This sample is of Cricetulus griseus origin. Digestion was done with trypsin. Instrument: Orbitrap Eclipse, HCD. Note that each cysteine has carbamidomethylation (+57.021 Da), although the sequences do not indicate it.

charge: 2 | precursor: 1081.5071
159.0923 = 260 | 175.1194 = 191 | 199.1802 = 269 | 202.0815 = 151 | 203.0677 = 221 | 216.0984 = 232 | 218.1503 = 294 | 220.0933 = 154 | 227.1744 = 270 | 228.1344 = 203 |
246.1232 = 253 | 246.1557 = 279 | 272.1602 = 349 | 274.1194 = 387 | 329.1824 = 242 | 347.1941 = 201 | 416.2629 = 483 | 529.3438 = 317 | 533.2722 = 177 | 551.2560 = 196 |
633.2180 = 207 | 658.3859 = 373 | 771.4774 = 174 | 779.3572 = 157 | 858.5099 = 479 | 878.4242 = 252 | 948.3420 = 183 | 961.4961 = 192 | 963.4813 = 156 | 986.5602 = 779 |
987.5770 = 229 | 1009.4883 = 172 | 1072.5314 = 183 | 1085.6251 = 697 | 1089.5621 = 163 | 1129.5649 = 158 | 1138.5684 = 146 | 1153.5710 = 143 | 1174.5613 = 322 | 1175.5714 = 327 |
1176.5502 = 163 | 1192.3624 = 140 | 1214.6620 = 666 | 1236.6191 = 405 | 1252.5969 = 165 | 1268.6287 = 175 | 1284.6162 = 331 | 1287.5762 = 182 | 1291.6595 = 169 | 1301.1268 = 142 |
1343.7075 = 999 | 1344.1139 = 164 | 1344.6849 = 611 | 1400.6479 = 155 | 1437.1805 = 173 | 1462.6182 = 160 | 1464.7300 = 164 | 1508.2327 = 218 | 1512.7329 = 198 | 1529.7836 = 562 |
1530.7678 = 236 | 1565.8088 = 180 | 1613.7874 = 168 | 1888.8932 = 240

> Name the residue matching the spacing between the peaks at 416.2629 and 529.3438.
Delta = 113.0809; match: leucine or isoleucine (L/I) (residue mass 113.0841).

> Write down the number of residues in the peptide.
Residues: 18.

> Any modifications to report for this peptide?
No.

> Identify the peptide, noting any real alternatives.
SWDDEWEEVQSLEIGIAR 99%

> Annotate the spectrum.
159.0923 [imm(W)], 175.1194 [y1], 216.0984 [internal-QS], 228.1344 [internal-VQ], 246.1232 [a2], 246.1557 [y2], 274.1194 [b2], 329.1824 [internal-QSL], 416.2629 [y4], 529.3438 [y5], 633.2180 [b5], 658.3859 [y6], 771.4774 [y7], 858.5099 [y8], 878.4242 [y15-H2O++], 948.3420 [b7], 986.5602 [y9], 1085.6251 [y10], 1214.6620 [y11], 1343.7075 [y12], 1529.7836 [y13], 1888.8932 [y16]

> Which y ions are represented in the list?
y1, y2, y4, y5, y6, y7, y8, y9, y10, y11, y12, y13 and y16.